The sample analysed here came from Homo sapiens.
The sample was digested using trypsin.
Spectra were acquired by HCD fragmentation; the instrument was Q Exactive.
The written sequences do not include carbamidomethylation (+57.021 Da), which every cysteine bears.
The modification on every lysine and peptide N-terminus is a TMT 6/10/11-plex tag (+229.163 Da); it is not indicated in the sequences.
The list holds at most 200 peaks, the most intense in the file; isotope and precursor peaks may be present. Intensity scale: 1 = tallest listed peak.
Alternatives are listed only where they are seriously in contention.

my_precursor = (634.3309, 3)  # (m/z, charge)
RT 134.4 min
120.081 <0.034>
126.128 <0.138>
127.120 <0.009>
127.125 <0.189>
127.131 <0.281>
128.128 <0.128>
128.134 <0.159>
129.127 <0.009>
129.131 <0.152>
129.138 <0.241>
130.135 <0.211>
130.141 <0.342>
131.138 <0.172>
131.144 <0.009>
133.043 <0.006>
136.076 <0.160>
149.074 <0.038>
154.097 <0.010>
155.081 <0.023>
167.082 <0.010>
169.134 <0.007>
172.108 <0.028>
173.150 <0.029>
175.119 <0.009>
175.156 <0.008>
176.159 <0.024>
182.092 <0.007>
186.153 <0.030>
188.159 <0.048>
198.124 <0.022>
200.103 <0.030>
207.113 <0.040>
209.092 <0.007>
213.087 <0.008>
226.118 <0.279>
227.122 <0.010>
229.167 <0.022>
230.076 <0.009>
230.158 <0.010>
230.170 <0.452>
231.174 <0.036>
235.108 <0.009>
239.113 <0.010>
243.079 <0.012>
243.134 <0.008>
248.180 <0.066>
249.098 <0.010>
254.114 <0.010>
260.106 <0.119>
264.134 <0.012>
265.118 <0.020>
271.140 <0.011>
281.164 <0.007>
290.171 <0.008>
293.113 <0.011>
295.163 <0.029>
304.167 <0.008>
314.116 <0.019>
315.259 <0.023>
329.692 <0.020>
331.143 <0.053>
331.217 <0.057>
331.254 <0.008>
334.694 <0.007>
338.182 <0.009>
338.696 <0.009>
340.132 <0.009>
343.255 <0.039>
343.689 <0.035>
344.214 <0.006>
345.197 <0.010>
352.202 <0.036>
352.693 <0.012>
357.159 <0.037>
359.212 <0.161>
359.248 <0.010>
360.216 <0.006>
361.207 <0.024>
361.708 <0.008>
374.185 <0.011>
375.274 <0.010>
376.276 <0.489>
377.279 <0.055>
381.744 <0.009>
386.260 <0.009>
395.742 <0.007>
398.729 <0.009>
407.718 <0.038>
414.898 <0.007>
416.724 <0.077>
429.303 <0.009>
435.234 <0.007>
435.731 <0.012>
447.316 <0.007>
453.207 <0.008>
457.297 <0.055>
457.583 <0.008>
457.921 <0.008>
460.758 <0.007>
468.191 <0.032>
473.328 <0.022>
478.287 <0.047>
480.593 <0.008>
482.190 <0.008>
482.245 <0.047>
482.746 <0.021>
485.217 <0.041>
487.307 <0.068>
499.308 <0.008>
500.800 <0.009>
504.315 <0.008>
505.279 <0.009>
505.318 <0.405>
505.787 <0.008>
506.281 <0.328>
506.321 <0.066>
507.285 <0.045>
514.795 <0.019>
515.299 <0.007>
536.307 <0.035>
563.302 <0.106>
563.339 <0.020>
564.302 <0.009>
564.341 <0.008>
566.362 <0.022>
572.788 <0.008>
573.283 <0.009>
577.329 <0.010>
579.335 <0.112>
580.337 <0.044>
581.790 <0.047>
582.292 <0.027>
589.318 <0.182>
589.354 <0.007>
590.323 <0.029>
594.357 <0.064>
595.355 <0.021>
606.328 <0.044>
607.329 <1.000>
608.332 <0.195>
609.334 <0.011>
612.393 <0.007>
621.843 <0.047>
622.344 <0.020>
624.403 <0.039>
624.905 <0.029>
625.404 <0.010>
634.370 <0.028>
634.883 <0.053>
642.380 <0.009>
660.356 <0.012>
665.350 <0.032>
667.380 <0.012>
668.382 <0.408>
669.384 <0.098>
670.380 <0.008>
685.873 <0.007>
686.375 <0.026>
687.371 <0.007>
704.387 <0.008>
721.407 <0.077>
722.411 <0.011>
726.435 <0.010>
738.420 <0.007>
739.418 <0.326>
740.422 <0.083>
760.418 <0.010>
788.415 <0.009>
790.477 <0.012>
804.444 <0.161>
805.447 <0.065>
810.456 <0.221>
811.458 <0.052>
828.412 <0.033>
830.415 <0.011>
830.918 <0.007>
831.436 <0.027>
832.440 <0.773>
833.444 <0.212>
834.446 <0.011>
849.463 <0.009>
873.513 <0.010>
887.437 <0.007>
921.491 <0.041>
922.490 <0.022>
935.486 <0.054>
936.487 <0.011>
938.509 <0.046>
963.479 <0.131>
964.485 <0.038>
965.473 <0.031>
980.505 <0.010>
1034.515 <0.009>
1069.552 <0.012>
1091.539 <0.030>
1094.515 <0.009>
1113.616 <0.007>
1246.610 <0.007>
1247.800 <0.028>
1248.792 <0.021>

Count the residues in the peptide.
Its length is 12 residues.

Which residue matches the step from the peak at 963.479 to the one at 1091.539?
That is a gap of 128.060, so it matches glutamine (Q) (residue mass 128.059).

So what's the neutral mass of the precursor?
The m/z less the proton mass (1.00728), all multiplied by 3, is 1899.971 Da.

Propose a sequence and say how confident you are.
{"EFTPQMQAAYQ(+0.98)K": 0.99}

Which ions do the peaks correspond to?
- 120.081: immonium F
- 126.128: reporter ion
- 127.120: reporter ion
- 127.125: reporter ion
- 127.131: reporter ion
- 128.128: reporter ion
- 128.134: reporter ion
- 129.127: reporter ion
- 129.131: reporter ion
- 129.138: reporter ion
- 130.135: reporter ion
- 130.141: reporter ion
- 131.138: reporter ion
- 131.144: reporter ion
- 136.076: immonium Y
- 172.108: internal QA-CO
- 198.124: internal PQ-CO
- 200.103: internal QA
- 207.113: internal AY-CO
- 226.118: internal PQ
- 227.122: internal PQ isotope
- 230.170: intact tag
- 231.174: intact tag isotope
- 235.108: internal AY
- 260.106: internal QM
- 265.118: internal YQ(+0.98)-CO
- 271.140: internal QAA
- 293.113: internal YQ(+0.98)
- 331.143: internal MQA
- 331.217: a1+
- 334.694: y3++
- 357.159: internal PQM
- 359.212: b1+
- 359.248: y1-NH3+
- 360.216: b1+ isotope
- 376.276: y1+
- 377.279: y1+ isotope
- 478.287: a2+
- 485.217: internal PQMQ
- 487.307: y2-H2O+
- 505.318: y2+
- 506.281: b2+
- 506.321: y2+ isotope
- 507.285: b2+ isotope
- 579.335: a3+
- 580.337: a3+ isotope
- 589.318: b3-H2O+
- 590.323: b3-H2O+ isotope
- 607.329: b3+
- 608.332: b3+ isotope
- 609.334: b3+ 2nd isotope
- 668.382: y3+
- 669.384: y3+ isotope
- 686.375: b4-H2O+
- 704.387: b4+
- 721.407: y4-H2O+
- 722.411: y4-H2O+ isotope
- 739.418: y4+
- 740.422: y4+ isotope
- 804.444: a5+
- 805.447: a5+ isotope
- 810.456: y5+
- 811.458: y5+ isotope
- 832.440: b5+
- 833.444: b5+ isotope
- 834.446: b5+ 2nd isotope
- 921.491: y6-NH3+
- 922.490: y6-NH3+ isotope
- 935.486: a6+
- 936.487: a6+ isotope
- 938.509: y6+
- 963.479: b6+
- 964.485: b6+ isotope
- 1069.552: y7+
- 1091.539: b7+

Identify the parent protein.
Hemoglobin subunit delta (HBD, P02042), residues 122 to 133.

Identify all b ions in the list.
b1, b2, b3, b4, b5, b6 and b7.